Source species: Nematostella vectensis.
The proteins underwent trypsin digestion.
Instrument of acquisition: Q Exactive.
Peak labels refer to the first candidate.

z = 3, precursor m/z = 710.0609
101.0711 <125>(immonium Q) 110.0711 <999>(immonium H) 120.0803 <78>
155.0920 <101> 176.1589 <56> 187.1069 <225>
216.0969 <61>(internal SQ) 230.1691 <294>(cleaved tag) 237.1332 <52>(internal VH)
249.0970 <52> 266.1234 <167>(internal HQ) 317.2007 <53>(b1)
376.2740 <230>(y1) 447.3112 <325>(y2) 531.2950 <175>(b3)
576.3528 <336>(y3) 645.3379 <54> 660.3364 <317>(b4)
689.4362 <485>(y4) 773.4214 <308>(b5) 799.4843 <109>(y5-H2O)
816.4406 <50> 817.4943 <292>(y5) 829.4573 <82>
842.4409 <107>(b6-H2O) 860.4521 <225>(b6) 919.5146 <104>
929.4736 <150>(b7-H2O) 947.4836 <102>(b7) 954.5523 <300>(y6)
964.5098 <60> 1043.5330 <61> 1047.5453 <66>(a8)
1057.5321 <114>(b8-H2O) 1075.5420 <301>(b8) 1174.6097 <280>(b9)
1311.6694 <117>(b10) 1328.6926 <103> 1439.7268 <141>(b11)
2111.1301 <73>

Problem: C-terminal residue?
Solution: Lysine, i.e. K.

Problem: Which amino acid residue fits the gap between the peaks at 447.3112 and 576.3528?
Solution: Here the gap is 129.0416, a match for glutamate (E) with its residue mass of 129.0426.

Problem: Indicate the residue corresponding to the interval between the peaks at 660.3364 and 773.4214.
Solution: Taking the difference yields 113.0850, in agreement with leucine or isoleucine (L/I), residue mass 113.0841.

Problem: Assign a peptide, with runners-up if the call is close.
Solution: [TMT6plex]-SVDELSSQVHQLEAK[TMT6plex]
Conf.: near certain, 99%

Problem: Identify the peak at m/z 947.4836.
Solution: Identity of m/z 947.4836: b7 - the first 7 residues (SVDELSS), charge 1+.

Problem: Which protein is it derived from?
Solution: Lamin (NEMVEDRAFT_v1g170348, A7SGD1), residues 310 to 324.

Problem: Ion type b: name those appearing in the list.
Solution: b1, b3, b4, b5, b6, b7, b8, b9, b10 and b11.